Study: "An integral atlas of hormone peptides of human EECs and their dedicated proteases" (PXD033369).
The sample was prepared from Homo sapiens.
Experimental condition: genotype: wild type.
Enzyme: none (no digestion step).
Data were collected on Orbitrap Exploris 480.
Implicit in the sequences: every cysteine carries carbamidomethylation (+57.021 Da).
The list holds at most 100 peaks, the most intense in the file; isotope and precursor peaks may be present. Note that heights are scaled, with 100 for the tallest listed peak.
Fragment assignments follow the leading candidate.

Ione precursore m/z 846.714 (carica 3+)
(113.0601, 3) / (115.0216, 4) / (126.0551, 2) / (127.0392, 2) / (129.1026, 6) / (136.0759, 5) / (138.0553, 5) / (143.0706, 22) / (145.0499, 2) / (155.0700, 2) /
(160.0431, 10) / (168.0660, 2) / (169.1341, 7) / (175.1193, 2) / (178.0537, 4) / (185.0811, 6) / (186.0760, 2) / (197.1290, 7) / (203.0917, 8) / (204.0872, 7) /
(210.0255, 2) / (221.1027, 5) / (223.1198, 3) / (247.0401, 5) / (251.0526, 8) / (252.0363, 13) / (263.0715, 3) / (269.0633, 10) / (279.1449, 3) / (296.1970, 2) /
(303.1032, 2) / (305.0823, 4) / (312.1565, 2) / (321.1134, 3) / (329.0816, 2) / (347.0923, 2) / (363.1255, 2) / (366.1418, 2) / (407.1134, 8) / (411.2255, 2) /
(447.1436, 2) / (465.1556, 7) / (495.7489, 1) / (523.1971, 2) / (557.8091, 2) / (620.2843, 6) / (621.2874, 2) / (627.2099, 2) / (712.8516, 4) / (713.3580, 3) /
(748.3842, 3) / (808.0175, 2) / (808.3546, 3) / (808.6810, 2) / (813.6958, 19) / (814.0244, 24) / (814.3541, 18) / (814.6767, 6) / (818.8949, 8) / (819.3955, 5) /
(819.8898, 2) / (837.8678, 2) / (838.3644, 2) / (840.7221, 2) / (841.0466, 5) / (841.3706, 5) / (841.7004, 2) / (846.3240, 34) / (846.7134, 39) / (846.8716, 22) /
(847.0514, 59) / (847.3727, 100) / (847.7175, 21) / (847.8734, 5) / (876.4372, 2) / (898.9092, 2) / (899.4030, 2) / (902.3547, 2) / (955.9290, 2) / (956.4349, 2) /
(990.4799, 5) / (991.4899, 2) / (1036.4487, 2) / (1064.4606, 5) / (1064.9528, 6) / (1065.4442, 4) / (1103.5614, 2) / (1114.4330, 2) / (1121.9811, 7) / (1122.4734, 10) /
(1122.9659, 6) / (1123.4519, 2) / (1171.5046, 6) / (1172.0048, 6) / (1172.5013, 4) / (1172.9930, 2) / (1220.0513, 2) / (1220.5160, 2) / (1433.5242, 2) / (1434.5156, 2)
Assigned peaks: 136.0759: immonium Y, 169.1341: a2, 175.1193: y1, 197.1290: b2, 296.1970: b3, 312.1565: int PVD, 411.2255: b4, 495.7489: y8(2+), 620.2843: y5, 621.2874: y5+i, 712.8516: y12(2+), 713.3580: y12(2+)+i, 748.3842: y6, 813.6958: y21(3+), 814.0244: y21(3+)+i, 814.3541: y21(3+)+2i, 818.8949: y14(2+), 819.3955: y14(2+)+i, 819.8898: y14(2+)+2i, 840.7221: p-H2O(3+), 841.0466: p-NH3(3+), 846.7134: p(3+), 847.0514: p(3+)+i, 876.4372: y7, 898.9092: y15(2+), 899.4030: y15(2+)+i, 902.3547: b8, 955.9290: y16(2+), 956.4349: y16(2+)+i, 990.4799: y8, 991.4899: y8+i, 1064.4606: y18(2+), 1064.9528: y18(2+)+i, 1103.5614: y9, 1114.4330: b10, 1121.9811: y19(2+), 1122.4734: y19(2+)+i, 1122.9659: y19(2+)+2i, 1171.5046: y20(2+), 1172.0048: y20(2+)+i, 1172.5013: y20(2+)+2i, 1172.9930: y20(2+)+3i
Assignment: VPVDGCNCPDGTYLNQKGECVR
Assignment confidence: secure, 99%
Other possibilities: none found
Mods: only the fixed ones
Elemental formula: C103H164N32O37S3
Calculated monoisotopic mass: 2537.1097 Da
Backbone bonds with an ion: 14 of 21
Protein match: Mucin-6 (MUC6, Q6W4X9)
Protein positions: 696-717
Taxon: Homo sapiens